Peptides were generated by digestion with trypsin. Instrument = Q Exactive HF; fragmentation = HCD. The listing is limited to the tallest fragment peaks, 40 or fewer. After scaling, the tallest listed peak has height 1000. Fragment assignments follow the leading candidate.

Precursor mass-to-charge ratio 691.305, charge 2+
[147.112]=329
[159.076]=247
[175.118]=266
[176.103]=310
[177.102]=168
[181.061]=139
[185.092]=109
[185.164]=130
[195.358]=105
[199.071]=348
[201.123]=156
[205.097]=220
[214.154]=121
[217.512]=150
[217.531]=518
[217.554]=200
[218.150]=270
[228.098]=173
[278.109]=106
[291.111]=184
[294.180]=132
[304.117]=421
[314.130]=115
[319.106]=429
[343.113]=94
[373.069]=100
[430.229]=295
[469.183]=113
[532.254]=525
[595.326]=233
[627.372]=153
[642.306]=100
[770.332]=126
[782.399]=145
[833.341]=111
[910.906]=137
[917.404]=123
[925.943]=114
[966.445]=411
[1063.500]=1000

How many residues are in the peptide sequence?
It contains 12 residues.

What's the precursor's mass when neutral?
Neutral mass: 1380.595 Da; formula: (m/z − 1.00728) × 2.

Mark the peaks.
147.112 [y1] | 294.180 [y2] | 595.326 [y5] | 966.445 [y8] | 1063.500 [y9] | 532.254 [y9++] | 159.076 [b2] | 319.106 [b3] | 291.111 [a3] | 469.183 [int PPC(cam)N]

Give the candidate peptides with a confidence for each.
TGC(cam)PPC(cam)NPGFFK
Probability: 0.99
Also possible: nothing close

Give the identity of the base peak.
The m/z 1063.500 peak is y9, meaning the last 9 residues (PPCNPGFFK), charge 1+.

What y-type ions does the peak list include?
y1, y2, y5, y8 and y9.

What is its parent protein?
Endosome-lysosome associated apoptosis and autophagy regulator 1 (ELAPOR1, A0AAA9SZ40), residues 377 to 388.